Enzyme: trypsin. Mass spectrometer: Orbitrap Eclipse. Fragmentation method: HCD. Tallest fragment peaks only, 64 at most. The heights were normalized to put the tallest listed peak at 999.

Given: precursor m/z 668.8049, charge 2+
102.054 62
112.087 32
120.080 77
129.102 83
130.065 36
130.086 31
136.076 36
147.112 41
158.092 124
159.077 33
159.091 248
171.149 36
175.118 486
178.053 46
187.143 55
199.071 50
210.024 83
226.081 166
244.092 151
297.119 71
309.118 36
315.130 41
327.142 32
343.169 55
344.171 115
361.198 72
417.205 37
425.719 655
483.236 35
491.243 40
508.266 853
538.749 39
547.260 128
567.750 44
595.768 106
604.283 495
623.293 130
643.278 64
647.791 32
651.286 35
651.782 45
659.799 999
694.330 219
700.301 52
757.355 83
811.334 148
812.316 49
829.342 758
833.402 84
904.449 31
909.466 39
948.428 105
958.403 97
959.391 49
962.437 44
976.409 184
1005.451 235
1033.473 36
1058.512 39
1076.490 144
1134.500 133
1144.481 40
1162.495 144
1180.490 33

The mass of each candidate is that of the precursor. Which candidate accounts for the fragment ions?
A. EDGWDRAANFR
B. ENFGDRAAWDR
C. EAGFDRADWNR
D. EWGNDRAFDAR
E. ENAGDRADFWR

The answer is ENAGDRADFWR, option E. b and y ion matches: 3 for A, 5 for B, 3 for C, 6 for D and 15 for E.

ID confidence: confident, 99%
Matched peaks: 175.118 = y1 +R; 361.198 = y2 +W; 508.266 = y3 +F; 623.293 = y4 +D; 694.330 = y5 +A; 425.719 = y6^2 +R; 483.236 = y7^2 +D; 547.260 = y9^2 +AG; 604.283 = y10^2 +N; 244.092 = b2 +EN; 315.130 = b3 +A; 643.278 = b6 +GDR; 829.342 = b8 +AD; 976.409 = b9 +F; 1162.495 = b10 +W; 158.092 = y1-17; 344.171 = y2-17; 491.243 = y3-17; 833.402 = y6-17; 417.205 = y6-17^2; 948.428 = y7-17; 1005.451 = y8-17; 1076.490 = y9-17; 538.749 = y9-17^2; 595.768 = y10-17^2; 226.081 = b2-18; 297.119 = b3-18; 811.334 = b8-18; 812.316 = b8-17; 958.403 = b9-18; 959.391 = b9-17; 1144.481 = b10-18; 102.054 = a1; 1134.500 = a10; 659.799 = p-18^2; 343.169 = internal DRA; 112.087 = R-17 immonium; 120.080 = F immonium; 159.091 = W immonium